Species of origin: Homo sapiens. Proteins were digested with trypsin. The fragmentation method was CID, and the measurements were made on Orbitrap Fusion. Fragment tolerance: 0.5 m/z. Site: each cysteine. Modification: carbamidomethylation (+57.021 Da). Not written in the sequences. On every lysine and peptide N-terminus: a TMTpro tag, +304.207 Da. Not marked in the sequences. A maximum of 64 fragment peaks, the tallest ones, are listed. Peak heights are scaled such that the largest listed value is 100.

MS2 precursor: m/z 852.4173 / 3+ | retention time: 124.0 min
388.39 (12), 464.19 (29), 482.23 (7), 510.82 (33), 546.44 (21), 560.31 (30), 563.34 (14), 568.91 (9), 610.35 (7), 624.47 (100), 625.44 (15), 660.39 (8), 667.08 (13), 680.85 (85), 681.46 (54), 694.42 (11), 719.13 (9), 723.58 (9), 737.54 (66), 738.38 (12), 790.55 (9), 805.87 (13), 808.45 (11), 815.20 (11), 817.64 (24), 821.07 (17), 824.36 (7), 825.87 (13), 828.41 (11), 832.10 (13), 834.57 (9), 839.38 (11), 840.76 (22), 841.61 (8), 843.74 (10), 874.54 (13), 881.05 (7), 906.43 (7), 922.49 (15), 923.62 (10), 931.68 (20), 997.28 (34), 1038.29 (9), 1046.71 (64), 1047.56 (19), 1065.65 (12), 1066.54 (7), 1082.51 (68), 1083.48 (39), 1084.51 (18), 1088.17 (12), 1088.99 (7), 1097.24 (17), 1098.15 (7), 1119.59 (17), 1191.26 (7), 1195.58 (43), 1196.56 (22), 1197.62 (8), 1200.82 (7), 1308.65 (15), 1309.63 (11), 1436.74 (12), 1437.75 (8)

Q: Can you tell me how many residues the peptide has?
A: Length: 20 residues.

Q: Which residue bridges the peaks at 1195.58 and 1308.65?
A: The difference is 113.07, which corresponds to leucine or isoleucine (L/I), residue mass 113.08.

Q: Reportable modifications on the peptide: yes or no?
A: The answer is no.

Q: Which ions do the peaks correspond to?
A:
- 464.19: y4
- 563.34: y5 +V
- 694.42: y6 +M
- 808.45: y7 +N
- 922.49: y8 +N
- 1082.51: y9 +C
- 1195.58: y10 +I
- 1308.65: y11 +L
- 1436.74: y12 +Q
- 719.13: y12 2+
- 825.87: y15 2+ +GGV
- 660.39: b3 +AFH
- 388.39: b4 2+ +D
- 906.43: b5 +M
- 482.23: b6 2+ +G
- 510.82: b7 2+ +G
- 1119.59: b8 +V
- 560.31: b8 2+
- 624.47: b9 2+ +Q
- 680.85: b10 2+ +L
- 737.54: b11 2+ +I
- 817.64: b12 2+ +C
- 874.54: b13 2+ +N
- 931.68: b14 2+ +N
- 997.28: b15 2+ +M
- 1046.71: b16 2+ +V
- 1097.24: b17 2+ +T
- 1191.26: b19 2+ +ST
- 1088.17: b17-H2O 2+
- 923.62: y8 isotope
- 1083.48: y9 isotope
- 1196.56: y10 isotope
- 1309.63: y11 isotope
- 1437.75: y12 isotope

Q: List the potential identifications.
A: {"AFHDMGGVQLICNNMVTSTR": 0.99}

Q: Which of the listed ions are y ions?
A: y4, y5, y6, y7, y8, y9, y10, y11, y12 and y15.

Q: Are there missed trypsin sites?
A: No.

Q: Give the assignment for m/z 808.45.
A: Ion y7 is the peak at m/z 808.45: the last 7 residues (NMVTSTR), charge 1+.

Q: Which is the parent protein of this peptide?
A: Dual E2 ubiquitin-conjugating enzyme/E3 ubiquitin-protein ligase BIRC6 (BIRC6, Q9NR09), residues 3097 to 3116.